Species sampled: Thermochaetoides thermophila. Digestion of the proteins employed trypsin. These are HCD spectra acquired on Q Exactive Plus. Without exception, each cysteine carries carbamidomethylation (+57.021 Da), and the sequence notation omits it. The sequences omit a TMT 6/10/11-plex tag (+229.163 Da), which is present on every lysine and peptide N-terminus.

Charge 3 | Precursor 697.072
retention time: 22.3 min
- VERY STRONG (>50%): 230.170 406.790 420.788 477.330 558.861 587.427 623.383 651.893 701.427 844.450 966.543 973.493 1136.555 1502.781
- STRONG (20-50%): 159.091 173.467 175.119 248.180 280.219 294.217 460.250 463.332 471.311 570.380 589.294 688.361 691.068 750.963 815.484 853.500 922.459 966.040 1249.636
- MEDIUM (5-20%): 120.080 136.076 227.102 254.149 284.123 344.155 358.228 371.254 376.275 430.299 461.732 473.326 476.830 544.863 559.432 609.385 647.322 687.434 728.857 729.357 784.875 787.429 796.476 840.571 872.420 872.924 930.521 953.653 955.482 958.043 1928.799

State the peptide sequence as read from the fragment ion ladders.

Precursor neutral mass is 2088.194 Da (m/z 697.072, charge state 3+).

y ions read from the C-terminal end; the starting point is water plus a proton (19.018):
y1 175.119: +156.101 = R
y(n) 460.250: +285.131 = possibly E + R, or V + W
y(n) 589.294: +129.044 = E
y(n) 688.361: +99.067 = V
y(n) 787.429: +99.068 = V
y(n) 844.450: +57.021 = G
y(n) 973.493: +129.043 = E
y(n) 1136.555: +163.062 = Y
y(n) 1249.636: +113.081 = L/I
y(n) 1502.781: +253.145 = possibly P + R
From the last y ion up to MH+: 586.42 = K(+229.16) with the terminal +229.16

b ladder from the N-terminus, baseline proton = 1.007:
b1 587.427: +586.420 = K(+229.16) with the terminal +229.16
b(n) 840.571: +253.144 = possibly P + R
b(n) 953.653: +113.082 = L/I

These singly charged ions give only part of the sequence: K<253.144>LYEGVVE<285.131>R. Read L as L or I.

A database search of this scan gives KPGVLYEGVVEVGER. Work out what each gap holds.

- PGV: calculated 253.143, observed 253.144
- VGE: calculated 285.132, observed 285.131
Its calculated mass is 2088.198 Da, and the precursor gives 2088.194.

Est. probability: 0.99
Identified fragments:
175.12  y1
460.25  y4
589.29  y5
688.36  y6
787.43  y7
844.45  y8
973.49  y9
1136.56  y10
1249.64  y11
1502.78  y14
587.43  b1
294.22  b1^2
371.25  b3^2
840.57  b4
420.79  b4^2
953.65  b5
477.33  b5^2
558.86  b6^2
623.38  b7^2
651.89  b8^2
701.43  b9^2
750.96  b10^2
815.48  b11^2
958.04  b14^2
344.16  y3-17
955.48  y9-18
559.43  a1
691.07  precursor-18^3
254.15  internal PGV
136.08  Y immonium
230.17  intact tag